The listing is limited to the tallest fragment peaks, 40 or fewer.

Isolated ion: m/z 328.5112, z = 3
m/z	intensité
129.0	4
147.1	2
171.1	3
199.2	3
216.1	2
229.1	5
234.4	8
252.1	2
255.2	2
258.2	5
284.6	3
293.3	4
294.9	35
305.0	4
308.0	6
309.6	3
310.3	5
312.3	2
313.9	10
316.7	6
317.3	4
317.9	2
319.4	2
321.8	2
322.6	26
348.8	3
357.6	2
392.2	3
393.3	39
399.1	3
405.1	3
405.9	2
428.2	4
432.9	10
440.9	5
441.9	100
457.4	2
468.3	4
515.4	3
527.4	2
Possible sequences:
- TPAEKFYK | 0.99
Modifications: none; Molecular formula: C47H70N10O13; Calculated mass: 982.5124 Da; Error: -0.6 ppm; Matched intensity: 69%; Backbone bonds with an ion: 6 of 7; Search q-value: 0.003; Protein match: Bet v I/Major latex protein domain-containing protein (KIW84_044616, A0A9D4XGP8); Location: 15-22; Protein's organism: Pisum sativum
Fragment annotation: 441.9 -> y7++, 393.3 -> y6++, 294.9 -> y7+++, 322.6 -> p-H2O+++, 432.9 -> y7-H2O++, 310.3 -> y2, 171.1 -> a2, 399.1 -> b4, 199.2 -> b2, 457.4 -> y3, 527.4 -> b5, 147.1 -> y1

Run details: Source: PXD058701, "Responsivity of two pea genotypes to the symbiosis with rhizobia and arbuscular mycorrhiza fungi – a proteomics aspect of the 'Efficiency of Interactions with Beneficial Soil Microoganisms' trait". Taxonomy: Lathyrus oleraceus. The sample: strain: k-8274 (cv. Vendevil, highly responsive); material: root; treatment: Rhizobium leguminosarum bv. viciae RCAM 1026 + arbuscular mycorrhizal fungi; time: 4 weeks growth; medium: non-sterile soil. The proteins had been digested by trypsin. How were the spectra acquired? On LTQ Orbitrap, using CID. Fragment m/z values are accurate only to about 0.5.